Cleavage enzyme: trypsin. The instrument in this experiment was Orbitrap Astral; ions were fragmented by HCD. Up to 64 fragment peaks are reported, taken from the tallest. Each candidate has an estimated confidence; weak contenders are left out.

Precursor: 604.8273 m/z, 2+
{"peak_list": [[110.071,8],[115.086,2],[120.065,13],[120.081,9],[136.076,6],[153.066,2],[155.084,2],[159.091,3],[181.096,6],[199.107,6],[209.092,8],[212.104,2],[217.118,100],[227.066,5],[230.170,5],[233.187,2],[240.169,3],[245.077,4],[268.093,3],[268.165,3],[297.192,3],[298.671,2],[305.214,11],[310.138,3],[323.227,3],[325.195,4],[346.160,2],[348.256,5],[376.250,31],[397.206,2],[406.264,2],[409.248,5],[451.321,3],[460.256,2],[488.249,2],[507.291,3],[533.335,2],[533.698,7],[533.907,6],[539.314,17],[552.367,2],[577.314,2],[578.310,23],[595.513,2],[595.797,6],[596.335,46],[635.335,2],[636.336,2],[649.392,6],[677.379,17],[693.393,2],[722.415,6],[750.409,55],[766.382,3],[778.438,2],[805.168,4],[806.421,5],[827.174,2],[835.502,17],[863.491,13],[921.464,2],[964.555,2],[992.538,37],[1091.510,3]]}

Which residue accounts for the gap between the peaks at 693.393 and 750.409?
The separation is 57.016, consistent with glycine (G) at residue mass 57.021.

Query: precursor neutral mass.
Computed: 1207.640 Da. Method: (m/z − 1.00728) × 2.

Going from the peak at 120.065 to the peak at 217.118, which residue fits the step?
With a residue mass of 97.053, proline (P) matches the gap of 97.053.

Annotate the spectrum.
120.07  y1 +T
217.12  y2 +P
346.16  y3 +E
376.25  b1 +(+304.21)-A
539.31  b2 +Y
596.34  b3 +G
693.39  b4 +P
750.41  b5 +G
863.49  b6 +I
992.54  b7 +E
199.11  y2-H2O
348.26  a1
722.42  a5
835.50  a6
212.10  internal-GPG
268.17  internal-PGI
397.21  internal-PGIE
136.08  immonium Y
305.21  intact tag

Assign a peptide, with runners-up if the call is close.
(+304.21)-AYGPGIEPT, 99%